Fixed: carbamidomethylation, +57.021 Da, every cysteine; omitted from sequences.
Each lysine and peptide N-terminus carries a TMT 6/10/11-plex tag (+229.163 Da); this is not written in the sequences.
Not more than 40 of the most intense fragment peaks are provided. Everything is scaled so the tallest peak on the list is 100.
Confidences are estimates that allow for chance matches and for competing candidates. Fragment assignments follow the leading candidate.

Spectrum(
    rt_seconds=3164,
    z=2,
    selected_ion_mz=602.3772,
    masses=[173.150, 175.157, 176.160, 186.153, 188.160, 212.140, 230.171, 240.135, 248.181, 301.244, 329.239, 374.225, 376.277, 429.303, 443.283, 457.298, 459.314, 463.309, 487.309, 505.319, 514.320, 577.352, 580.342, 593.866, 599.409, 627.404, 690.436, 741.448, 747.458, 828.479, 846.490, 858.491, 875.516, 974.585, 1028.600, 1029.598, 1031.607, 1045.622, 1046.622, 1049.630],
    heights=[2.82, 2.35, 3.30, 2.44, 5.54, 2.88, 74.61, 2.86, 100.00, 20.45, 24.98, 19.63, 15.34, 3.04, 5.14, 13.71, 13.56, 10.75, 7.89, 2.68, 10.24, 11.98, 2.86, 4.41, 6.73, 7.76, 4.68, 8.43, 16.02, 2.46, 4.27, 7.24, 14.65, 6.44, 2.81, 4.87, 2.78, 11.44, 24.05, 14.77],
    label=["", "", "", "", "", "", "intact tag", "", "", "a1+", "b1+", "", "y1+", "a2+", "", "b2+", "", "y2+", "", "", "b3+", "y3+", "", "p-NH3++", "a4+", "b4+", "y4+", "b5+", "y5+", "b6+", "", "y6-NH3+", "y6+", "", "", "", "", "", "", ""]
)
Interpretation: VQGLNSK
Match confidence: confident, 99%
Alternative assignments: none
Modifications: only the fixed ones; Calculated mass: 1202.7389 Da; Mass error: +0.8 ppm; Matched intensity: 51%; Backbone bonds with an ion: 6 of 6; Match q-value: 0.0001; Species: Mus musculus; Measured neutral mass: 1202.740 Da; Order not fixed by the main ion series: none

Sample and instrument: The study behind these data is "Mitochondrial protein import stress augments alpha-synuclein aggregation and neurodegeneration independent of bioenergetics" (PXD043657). Source organism: Mus musculus. Sample details: material: spinal cord, Triton X-100 insoluble fraction; extract: 0.5% Triton X-100 insoluble fraction. Digestion: trypsin. MS used: Orbitrap Fusion Lumos.